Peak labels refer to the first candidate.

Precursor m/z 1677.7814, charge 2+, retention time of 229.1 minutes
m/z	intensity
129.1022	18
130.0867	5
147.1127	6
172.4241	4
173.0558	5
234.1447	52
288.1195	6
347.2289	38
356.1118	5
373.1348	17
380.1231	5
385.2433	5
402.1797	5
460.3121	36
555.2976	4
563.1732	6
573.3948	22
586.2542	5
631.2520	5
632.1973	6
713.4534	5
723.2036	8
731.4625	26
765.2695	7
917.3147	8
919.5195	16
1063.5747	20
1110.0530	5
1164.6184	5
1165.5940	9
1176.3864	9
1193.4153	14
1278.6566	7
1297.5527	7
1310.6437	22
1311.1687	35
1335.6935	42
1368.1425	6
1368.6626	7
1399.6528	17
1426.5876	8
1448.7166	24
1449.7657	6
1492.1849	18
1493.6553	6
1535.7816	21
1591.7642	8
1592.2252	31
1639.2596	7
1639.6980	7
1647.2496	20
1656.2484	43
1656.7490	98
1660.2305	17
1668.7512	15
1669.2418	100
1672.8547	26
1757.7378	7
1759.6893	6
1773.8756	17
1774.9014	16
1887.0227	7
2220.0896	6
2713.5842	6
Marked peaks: y1 +K (147.1127) | y2 +S (234.1447) | y3 +L (347.2289) | y4 +L (460.3121) | y5 +L (573.3948) | y7 +GT (731.4625) | y9 +GM (919.5195) | y11 +GS (1063.5747) | y12 +T (1164.6184) | y14 +GG (1278.6566) | y15 +G (1335.6935) | y17 +SL (1535.7816) | y18 +H (1672.8547) | y20 +LT (1887.0227) | y26^2 (1310.6437) | y31^2 (1591.7642) | b1 +[Carbamyl]-E (173.0558) | b3 +AE (373.1348) | b10 (1193.4153) | y1-H2O (129.1022) | y1-NH3 (130.0867) | y7-H2O (713.4534) | y24-NH3^2 (1165.5940) | b10-NH3 (1176.3864) | p-H2O^2 (1668.7512) | p-NH3^2 (1669.2418) | int(AES) (288.1195) | int(GTLL) (385.2433) | int(C[Carbamidomethyl]LQ) (402.1797)
Possible identities:
1. [Carbamyl]-EAESC[Carbamidomethyl]DC[Carbamidomethyl]LQGFQLTHSLGGGTGSGMGTLLLSK (50%)
2. [Carbamyl]-EAESC[Carbamidomethyl]DC[Carbamidomethyl]LQGFQLTHSLGGGTGSGMGTLLISK (50%)
Precursor neutral mass: 3353.548 Da

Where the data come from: Material from Homo sapiens was analysed. Recorded for this sample: material: cell line; strain: KURAMOCHI. The peptides come from proteins digested with trypsin. The peptide ions were fragmented by HCD.